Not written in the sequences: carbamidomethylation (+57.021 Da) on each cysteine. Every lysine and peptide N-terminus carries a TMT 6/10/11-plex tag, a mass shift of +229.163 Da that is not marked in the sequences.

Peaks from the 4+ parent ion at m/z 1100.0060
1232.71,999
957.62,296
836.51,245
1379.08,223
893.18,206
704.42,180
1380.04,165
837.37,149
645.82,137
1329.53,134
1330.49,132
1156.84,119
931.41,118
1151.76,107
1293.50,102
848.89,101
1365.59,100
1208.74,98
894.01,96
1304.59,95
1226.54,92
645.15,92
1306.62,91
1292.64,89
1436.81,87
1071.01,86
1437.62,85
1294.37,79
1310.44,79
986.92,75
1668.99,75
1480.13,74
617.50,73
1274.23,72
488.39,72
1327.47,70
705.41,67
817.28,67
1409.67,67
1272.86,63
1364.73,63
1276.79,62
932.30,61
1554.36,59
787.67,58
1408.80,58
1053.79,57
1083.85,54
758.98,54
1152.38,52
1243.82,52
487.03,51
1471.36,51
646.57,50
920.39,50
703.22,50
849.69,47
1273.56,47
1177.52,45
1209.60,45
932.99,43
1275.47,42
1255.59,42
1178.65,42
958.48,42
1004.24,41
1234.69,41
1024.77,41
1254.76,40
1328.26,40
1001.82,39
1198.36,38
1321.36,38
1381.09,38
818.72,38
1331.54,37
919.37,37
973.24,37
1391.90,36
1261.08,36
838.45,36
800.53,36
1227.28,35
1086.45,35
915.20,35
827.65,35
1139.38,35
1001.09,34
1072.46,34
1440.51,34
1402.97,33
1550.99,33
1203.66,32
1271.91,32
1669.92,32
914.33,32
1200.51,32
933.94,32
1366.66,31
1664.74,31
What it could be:
* SRDN(+0.98)GPDGMEPEGVIESNWNEIVDSFDDMNLSESLLR, fairly confident, 90%
Mods: deamidation on N4; Chemical formula: C182[13C]4H287N48[15N]O70S2; Calculated monoisotopic mass: 4395.9950 Da; Share of listed intensity explained: 25%; Bonds covered: 12 of 36; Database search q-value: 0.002; Organism: Homo sapiens; Measured neutral mass: 4395.995 Da; Order not shown by the fragments: S1-E10, P11-V14, S17-I22, D24-F26, D28-M29, N30-L31, S34-R37
Fragment annotation:
  488.39 y4
  617.50 y5
  645.15 b10^2
  704.42 y6
  705.41 y6 iso1
  836.51 b14^2
  893.18 b15^2
  931.41 y8
  932.30 y8 iso1
  957.62 b16^2
  1177.52 y10
  1178.65 y10 iso1
  1292.64 y11
  1329.53 b22^2
  1379.08 b23^2

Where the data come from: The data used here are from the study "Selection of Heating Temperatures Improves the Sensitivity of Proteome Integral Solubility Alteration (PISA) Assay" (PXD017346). The sample under study is from Homo sapiens. Recorded for this sample: material: cell line lysate. Proteins were digested with trypsin. Instrument: Orbitrap Fusion; fragmentation: CID. Low-resolution MS/MS; allow 0.5 m/z on fragment masses.